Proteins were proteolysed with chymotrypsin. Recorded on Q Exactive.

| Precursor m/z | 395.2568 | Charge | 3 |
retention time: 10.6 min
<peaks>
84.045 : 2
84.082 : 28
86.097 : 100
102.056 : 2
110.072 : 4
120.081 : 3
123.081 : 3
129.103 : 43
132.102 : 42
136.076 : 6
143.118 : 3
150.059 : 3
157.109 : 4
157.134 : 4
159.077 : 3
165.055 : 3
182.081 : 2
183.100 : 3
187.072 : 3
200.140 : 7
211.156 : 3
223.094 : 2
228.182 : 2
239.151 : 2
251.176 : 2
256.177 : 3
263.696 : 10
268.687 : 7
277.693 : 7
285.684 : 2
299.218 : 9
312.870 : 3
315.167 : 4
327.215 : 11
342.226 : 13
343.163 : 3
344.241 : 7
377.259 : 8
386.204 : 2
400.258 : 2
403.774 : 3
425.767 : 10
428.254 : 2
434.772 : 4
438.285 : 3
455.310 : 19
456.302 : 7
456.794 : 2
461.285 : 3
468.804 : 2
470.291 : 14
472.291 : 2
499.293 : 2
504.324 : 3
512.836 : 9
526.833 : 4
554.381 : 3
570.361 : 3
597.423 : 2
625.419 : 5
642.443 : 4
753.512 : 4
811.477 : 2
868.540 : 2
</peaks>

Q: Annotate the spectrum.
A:
y_1 132.10
b_2 256.18
b_3 327.22
b_4 455.31
b_5 554.38
b_5++ 277.69
b_6 625.42
b_7 753.51
b_7++ 377.26
b_8 868.54
b_8++ 434.77
b_9++ 470.29
b_10++ 526.83
b_2-NH3 239.15
b_4-NH3 438.29
b_5-H2O++ 268.69
b_8-H2O++ 425.77
b_9-H2O++ 461.29
a_2 228.18
a_3 299.22
a_6 597.42
internal-DA-CO 159.08
internal-DA 187.07
internal-AK 200.14
internal-AKD 315.17
internal-AKDA 386.20
internal-KDAI 428.25
imm(K-NH3) 84.08
imm(L/I) 86.10

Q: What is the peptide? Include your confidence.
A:
1) RVAKVAKDAIL | confident

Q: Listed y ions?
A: y1.